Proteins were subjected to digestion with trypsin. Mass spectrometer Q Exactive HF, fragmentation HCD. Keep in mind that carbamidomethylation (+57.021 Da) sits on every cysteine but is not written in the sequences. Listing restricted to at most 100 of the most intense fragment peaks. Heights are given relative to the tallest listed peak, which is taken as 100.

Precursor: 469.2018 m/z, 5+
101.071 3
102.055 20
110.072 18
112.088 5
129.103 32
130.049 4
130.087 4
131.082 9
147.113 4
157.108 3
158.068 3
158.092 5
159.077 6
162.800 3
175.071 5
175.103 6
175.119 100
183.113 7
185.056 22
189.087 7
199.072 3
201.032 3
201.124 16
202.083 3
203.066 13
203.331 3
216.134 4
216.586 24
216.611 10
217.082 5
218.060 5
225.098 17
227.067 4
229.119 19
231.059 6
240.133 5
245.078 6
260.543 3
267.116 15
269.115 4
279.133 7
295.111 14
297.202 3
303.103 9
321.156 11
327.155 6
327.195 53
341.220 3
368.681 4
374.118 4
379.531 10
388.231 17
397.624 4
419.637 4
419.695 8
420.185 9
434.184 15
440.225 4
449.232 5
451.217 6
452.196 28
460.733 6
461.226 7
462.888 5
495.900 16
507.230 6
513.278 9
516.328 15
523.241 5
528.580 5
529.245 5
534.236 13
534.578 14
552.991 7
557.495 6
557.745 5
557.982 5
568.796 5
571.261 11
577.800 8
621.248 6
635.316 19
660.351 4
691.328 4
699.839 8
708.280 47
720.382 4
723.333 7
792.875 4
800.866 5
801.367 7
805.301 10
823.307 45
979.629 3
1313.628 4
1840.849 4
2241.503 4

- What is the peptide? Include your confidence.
  DDSHSAEDSEDEKEDHKNVR
ID confidence: near certain, 99%

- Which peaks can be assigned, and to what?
  y1 175.119, y3 388.231, y4 516.328, y5^2 327.195, y7^2 449.232, y8^2 513.278, y9^2 577.800, y10^2 635.316, y11^2 699.839, y12^3 495.900, y13^2 800.866, y13^3 534.236, b2 231.059, y1-H2O 157.108, y1-NH3 158.092, y7-H2O^2 440.225, y9-H2O^2 568.796, y11-NH3^2 691.328, a2 203.066, int EDE 374.118, imm. E 102.055, imm. H 110.072, imm. R-NH3 112.088, y13^2 isotope 801.367

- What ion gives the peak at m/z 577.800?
  Ion y9^2 is the peak at m/z 577.800: the last 9 residues (EKEDHKNVR), charge 2+.